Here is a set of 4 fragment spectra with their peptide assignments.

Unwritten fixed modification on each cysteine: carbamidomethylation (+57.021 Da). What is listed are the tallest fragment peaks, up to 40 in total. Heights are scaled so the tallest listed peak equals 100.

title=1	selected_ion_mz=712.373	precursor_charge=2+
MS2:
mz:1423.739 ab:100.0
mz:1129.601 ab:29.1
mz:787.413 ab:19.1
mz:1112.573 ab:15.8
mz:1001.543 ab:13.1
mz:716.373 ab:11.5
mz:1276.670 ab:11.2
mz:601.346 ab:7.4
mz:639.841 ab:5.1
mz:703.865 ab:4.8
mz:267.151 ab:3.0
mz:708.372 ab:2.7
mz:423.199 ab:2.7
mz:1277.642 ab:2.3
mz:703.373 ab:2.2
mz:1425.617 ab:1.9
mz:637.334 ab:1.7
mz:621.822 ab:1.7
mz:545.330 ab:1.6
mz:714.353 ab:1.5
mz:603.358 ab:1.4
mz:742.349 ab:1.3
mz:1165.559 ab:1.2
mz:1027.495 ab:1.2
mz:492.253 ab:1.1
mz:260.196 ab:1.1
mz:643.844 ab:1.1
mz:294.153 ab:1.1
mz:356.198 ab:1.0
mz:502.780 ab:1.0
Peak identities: {"p": 1423.739, "y9": 1129.601, "y7": 787.413, "y9-NH3": 1112.573, "y8": 1001.543, "y6": 716.373, "y10": 1276.670, "y5": 601.346, "p-NH3²⁺": 703.865, "a2": 267.151, "b5": 708.372, "b3": 423.199, "b10": 1277.642, "p-H2O²⁺": 703.373, "b4": 637.334, "b8": 1027.495, "y2": 260.196}
Hits:
#1 FFQK(+86.04)ADGFHLK: strong, 90%
Bond coverage: 9 of 10
Protein match: Cytochrome c oxidase subunit 7A2-like, mitochondrial (Cox7a2l, Q61387)
Neutral mass: 1422.731 Da

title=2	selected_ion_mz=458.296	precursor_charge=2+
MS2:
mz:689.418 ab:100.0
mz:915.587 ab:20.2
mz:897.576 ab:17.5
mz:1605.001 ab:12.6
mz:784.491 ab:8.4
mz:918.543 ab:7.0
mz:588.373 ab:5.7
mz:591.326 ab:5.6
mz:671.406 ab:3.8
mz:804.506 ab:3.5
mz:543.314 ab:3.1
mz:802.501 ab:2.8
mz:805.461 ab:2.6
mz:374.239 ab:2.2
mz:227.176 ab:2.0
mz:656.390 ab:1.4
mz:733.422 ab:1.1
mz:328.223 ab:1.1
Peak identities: {"y5": 689.418, "p": 915.587, "y6-H2O": 784.491, "y4": 588.373, "y5-H2O": 671.406, "internal-LTK(+86.04)N": 543.314, "y6": 802.501, "y3": 374.239, "b2": 227.176, "b5": 656.390, "b3": 328.223}
Hits:
#1 ILTK(+86.04)NLK: strong, 90%
Bond coverage: 5 of 6
Protein match: Alkaline phosphatase, tissue-nonspecific isozyme (Alpl, P09242)
Neutral mass: 914.577 Da

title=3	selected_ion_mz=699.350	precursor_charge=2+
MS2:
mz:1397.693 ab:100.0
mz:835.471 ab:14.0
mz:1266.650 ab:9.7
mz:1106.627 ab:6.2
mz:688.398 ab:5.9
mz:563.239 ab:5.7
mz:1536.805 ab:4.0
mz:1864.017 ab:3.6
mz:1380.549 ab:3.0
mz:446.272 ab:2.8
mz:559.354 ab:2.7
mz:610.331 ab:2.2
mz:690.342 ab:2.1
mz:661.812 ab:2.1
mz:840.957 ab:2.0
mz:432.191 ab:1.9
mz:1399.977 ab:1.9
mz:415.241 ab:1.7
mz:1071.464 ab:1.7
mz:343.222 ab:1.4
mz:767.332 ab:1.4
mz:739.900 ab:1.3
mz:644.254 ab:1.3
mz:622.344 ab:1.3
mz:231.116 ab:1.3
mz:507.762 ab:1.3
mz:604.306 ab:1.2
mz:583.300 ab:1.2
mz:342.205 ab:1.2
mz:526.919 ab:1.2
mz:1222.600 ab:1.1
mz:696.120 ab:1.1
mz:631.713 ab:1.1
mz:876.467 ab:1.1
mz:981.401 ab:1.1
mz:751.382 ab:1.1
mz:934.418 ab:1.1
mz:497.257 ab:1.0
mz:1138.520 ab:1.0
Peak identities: {"p": 1397.693, "y7": 835.471, "y10": 1266.650, "y9": 1106.627, "y6": 688.398, "b4": 563.239, "y4": 446.272, "y5": 559.354, "p-H2O²⁺": 690.342, "internal-CGK(+86.04)": 432.191, "b7-H2O": 934.418}
Hits:
#1 MCGK(+86.04)FEISAIR: strong, 90%
Bond coverage: 6 of 10
Protein match: Phosphopentomutase (Pgm2, Q7TSV4)
Neutral mass: 1396.685 Da

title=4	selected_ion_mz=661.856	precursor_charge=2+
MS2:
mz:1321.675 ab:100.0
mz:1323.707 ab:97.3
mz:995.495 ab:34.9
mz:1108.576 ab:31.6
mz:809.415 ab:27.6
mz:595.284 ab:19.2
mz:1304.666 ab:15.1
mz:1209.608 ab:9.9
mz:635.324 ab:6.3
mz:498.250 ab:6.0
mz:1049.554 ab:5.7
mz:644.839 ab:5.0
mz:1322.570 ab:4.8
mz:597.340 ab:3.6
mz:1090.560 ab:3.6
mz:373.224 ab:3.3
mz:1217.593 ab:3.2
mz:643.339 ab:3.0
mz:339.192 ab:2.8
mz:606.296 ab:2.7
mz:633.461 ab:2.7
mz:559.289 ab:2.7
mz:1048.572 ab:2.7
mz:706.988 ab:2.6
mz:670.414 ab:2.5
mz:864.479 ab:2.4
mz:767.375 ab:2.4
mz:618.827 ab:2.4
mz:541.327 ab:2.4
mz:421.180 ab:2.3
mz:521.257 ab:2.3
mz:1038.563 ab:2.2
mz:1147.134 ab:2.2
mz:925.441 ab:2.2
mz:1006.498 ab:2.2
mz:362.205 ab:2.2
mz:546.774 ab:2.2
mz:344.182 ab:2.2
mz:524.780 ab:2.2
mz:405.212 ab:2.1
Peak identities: {"y6": 995.495, "y7": 1108.576, "y5": 809.415, "y4": 595.284, "y6²⁺": 498.250, "y7-H2O": 1090.560, "y5²⁺": 405.212}
Hits:
#1 ITIWK(+86.04)EQYR: strong, 90%
Bond coverage: 4 of 8
Protein match: ELKS/Rab6-interacting/CAST family member 1 (Erc1, Q99MI1)
Neutral mass: 1321.697 Da

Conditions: The sample material stems from Mus musculus. Peptides were generated by digestion with trypsin. MS used: timsTOF Pro. Multiply charged fragments may be listed at their singly charged m/z, since the data were charge-deconvoluted.